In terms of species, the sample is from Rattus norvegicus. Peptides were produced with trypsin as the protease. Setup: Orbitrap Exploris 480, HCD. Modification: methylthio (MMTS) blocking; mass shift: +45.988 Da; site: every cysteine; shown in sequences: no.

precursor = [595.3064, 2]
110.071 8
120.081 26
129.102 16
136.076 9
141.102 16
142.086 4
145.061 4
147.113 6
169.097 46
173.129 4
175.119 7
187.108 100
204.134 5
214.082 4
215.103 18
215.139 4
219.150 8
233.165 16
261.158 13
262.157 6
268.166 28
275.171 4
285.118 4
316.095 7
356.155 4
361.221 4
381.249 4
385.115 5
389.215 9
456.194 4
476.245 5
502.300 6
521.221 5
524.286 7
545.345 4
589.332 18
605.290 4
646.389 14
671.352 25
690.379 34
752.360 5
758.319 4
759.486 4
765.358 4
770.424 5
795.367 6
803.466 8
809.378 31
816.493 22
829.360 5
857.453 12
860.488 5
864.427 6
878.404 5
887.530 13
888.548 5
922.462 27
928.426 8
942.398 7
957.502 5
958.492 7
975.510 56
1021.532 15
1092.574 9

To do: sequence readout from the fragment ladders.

The precursor is at m/z 595.3064, its charge is 2+, and its neutral mass is 1188.598 Da.

The y series is read from the C-terminus and starts from water plus a proton (19.018):
y1 147.113: +128.095 = K
y2 204.134: +57.021 = G
y3 275.171: +71.037 = A
y4 389.215: +114.044 = N
y5 502.300: +113.085 = L/I
y6 589.332: +87.032 = S
y7 690.379: +101.047 = T
y8 803.466: +113.087 = L/I
y9 860.488: +57.022 = G
y10 975.510: +115.022 = D
What remains between the final y ion and the whole peptide (MH+)? 214.10 = a gap consistent with D + V

Combined: (214.10 Da)DGLTSLNAGK. These steps give only the mass of each gap. Each L may be isoleucine.

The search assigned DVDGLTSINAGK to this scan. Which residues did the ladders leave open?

Gap 214.10 -> DV (214.095)
Calculated mass 1188.599 Da; observed 1188.598 Da.

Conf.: very high, 99%
Peak annotations: {"y1-H2O": 129.102, "y1": 147.113, "a2": 187.108, "y2": 204.134, "b2": 215.103, "y3": 275.171, "y4": 389.215, "y5": 502.300, "y6": 589.332, "y7": 690.379, "y8": 803.466, "y9": 860.488, "y10-H2O": 957.502, "y10-NH3": 958.492, "y10": 975.510}
Probably mixed in: PAVLGFEGSANK, charge 2, m/z 595.31; its peaks: b2 169.097, y2 261.158, b3 268.166, b4 381.249, y5 476.245, y6 605.290, y7 752.360, y8 809.378, y9 922.462, y10 1021.532, y11 1092.574